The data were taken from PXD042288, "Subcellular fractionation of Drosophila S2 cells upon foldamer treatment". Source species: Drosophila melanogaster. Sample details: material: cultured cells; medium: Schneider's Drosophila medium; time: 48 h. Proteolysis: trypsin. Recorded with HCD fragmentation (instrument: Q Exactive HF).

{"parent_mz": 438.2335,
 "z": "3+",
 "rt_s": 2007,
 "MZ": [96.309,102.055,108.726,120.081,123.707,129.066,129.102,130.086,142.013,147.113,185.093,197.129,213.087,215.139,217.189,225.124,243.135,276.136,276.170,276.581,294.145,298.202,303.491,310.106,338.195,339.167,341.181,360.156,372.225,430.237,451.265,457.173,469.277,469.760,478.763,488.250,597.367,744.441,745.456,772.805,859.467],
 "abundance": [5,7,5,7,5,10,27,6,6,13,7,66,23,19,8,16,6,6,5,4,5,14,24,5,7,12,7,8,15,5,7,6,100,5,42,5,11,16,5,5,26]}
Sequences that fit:
  ELNPDFKPPQK (confidence 99%)
PTMs: none | Calculated monoisotopic mass: 1311.6823 Da | Precursor mass error: -2.8 ppm | Matched intensity: 67% | Bond coverage: 8 of 10 | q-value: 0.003 | Organism: Drosophila melanogaster | Measured neutral mass: 1311.679 Da
Labelled peaks:
  147.113 y1
  372.225 y3
  469.277 y4
  597.367 y5
  744.441 y6
  859.467 y7
  430.237 y7(2+)
  478.763 y8(2+)
  243.135 b2
  129.102 y1-H2O
  130.086 y1-NH3
  451.265 y4-H2O
  469.760 y8-H2O(2+)
  225.124 b2-H2O
  339.167 b3-H2O
  102.055 a1
  215.139 a2
  185.093 internal PD-CO
  213.087 internal PD
  276.170 internal FK
  360.156 internal PDF
  488.250 internal PDFK
  120.081 imm F